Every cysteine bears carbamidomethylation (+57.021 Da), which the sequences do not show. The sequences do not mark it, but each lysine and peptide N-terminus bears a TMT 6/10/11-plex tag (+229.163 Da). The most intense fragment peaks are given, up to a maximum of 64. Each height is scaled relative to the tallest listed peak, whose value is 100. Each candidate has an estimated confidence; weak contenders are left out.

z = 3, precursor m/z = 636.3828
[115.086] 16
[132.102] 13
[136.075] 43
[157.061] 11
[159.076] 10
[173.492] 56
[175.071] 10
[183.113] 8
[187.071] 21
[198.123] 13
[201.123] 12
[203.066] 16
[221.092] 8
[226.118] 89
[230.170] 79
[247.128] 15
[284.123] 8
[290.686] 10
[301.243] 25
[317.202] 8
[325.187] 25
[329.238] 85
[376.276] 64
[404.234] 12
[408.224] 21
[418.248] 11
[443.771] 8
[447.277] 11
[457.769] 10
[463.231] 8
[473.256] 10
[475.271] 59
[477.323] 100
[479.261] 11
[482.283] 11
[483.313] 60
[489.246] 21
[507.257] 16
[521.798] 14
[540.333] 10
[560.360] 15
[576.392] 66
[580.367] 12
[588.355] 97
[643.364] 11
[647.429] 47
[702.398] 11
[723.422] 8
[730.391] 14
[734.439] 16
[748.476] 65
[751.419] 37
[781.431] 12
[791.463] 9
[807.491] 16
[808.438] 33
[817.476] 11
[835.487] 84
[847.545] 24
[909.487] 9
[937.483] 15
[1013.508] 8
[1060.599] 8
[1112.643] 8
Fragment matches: internal GT 159.076 | internal VT-H2O 183.113 | internal PQ-CO 198.123 | internal VT 201.123 | internal PQ 226.118 | whole tag 230.170 | a1 301.243 | internal PQV 325.187 | b1 329.238 | y1 376.276 | y2 477.323 | b3 483.313 | internal PGPPGT 507.257 | y3 576.392 | b4 580.367 | y4 647.429 | b6 734.439 | y5 748.476 | a7 807.491 | b7-H2O 817.476 | b7 835.487 | y6 847.545 | b9 1060.599
Call: VPGPPGTPQVTAVTK
How sure: very high
Modifications: only the fixed ones | Molecular formula: C81[13C]8H149N19[15N]2O24 | Monoisotopic mass: 1906.1293 Da | Precursor error: -1.5 ppm | Share of listed intensity explained: 56% | Bonds covered: 11 of 14 | Residues the ladder does not order: P2-G3, P5-G6, P8-Q9
Probable second peptide in the scan: QDLGSPEGIALDHLGR (3+), giving b2 473.256 | y4 482.283 | b4 643.364 | b5 730.391 | y7 781.431 | b8 1013.508

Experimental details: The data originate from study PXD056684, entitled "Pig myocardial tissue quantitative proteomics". Sampled organism(s): Sus scrofa domesticus. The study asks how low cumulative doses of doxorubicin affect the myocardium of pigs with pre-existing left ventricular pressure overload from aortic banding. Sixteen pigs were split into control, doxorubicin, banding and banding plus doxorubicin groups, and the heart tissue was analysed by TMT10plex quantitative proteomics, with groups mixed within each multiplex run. Sample details: strain: Large White; material: myocardial tissue. Peptides were produced with trypsin as the protease. Fragmentation was carried out by HCD, with Orbitrap Fusion as the instrument.